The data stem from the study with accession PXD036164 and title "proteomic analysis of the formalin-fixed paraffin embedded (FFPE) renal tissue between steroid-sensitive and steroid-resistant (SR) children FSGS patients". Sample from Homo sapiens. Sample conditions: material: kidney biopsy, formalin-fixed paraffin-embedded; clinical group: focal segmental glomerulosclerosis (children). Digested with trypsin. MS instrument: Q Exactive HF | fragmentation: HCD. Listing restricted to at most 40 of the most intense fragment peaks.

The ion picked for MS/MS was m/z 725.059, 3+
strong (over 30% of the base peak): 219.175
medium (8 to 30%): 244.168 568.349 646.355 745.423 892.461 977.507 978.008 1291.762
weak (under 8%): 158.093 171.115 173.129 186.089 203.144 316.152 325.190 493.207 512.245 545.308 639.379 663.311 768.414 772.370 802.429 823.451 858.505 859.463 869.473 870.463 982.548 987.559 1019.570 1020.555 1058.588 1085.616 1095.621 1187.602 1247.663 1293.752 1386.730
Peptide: (cam)-GAASSVLELTEAELVTAEAVR
Posterior probability: 40%
Next best: other - 60%
Neutral mass: 2172.155 Da
What each peak is: y6 = 646.355, y7 = 745.423, y8 = 858.505, y5 = 545.308, a2 = 158.093, y9 = 987.559, b2 = 186.089, y10 = 1058.588, b6-H2O = 512.245